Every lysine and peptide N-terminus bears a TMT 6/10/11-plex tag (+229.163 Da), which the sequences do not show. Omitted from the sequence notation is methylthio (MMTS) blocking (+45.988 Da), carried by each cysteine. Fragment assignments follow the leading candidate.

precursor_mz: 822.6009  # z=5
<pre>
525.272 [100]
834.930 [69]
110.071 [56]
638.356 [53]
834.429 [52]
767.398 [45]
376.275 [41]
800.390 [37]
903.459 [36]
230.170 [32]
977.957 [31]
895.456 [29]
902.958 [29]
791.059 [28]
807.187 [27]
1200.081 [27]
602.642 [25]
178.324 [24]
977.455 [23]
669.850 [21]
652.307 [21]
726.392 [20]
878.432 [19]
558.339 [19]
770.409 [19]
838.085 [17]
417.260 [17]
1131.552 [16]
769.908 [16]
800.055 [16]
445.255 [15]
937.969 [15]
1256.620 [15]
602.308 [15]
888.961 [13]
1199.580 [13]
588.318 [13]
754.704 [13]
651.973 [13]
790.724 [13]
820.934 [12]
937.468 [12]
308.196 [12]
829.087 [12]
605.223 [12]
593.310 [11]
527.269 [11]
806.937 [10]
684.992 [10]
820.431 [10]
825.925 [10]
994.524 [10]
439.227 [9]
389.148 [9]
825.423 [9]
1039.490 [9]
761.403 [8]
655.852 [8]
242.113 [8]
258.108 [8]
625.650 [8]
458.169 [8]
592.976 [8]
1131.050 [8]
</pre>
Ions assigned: 525.27 [y2], 834.93 [b10++ M+1], 110.07 [H immonium], 638.36 [y3], 834.43 [b10++], 767.40 [y4], 376.28 [y1], 800.39 [b16+++ M+1], 903.46 [b11++ M+1], 230.17 [tag ion], 977.96 [b12++ M+1], 895.46 [y5], 902.96 [b11++], 1200.08 [b16++ M+1], 602.64 [b11+++ M+1], 977.46 [b12++], 669.85 [b7++], 652.31 [b12+++ M+1], 726.39 [b8++], 878.43 [y5-NH3], 558.34 [internal PPLHI], 770.41 [b9++ M+1], 1131.55 [b15++ M+1], 769.91 [b9++], 800.06 [b16+++], 445.26 [internal PPLH], 602.31 [b11+++], 1199.58 [b16++], 588.32 [b6++], 651.97 [b12+++], 308.20 [internal PPL], 605.22 [internal PGSM[Oxidation]SE], 825.93 [b10-H2O++ M+1], 994.52 [y6], 439.23 [y5-H2O++], 389.15 [internal PGSM[Oxidation]], 825.42 [b10-H2O++], 242.11 [internal PGS], 258.11 [internal QE], 1131.05 [b15++]
Interpretation: ESEKENYLSEHCPPLHIPGSM[Oxidation]SEVQELCK
Confidence: 99%
Other possibilities: none found
Mods: oxidation on M21
Chemical formula: C167[13C]12H285N40[15N]3O56S5
Precursor mass error: -0.3 ppm
Intensity explained: 76%
From protein: Troponin I, fast skeletal muscle (Tnni2, P13412)
Order not shown by the fragments: E1-N6, P13-L15, I17-E23

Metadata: Taxonomy: Mus musculus. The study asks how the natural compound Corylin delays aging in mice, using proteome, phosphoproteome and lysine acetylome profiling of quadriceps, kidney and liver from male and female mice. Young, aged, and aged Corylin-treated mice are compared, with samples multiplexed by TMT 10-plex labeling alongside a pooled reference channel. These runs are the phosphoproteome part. Sample conditions: strain: C57BL/6J; material: quadriceps muscle; extract: TiO2 phosphopeptide enrichment (acetyl-lysine flow-through); sex: female; mixed groups: young, aged, aged + Corylin, pooled reference. Peptides were produced with trypsin as the protease. Mass spectrometer: Orbitrap Fusion Lumos.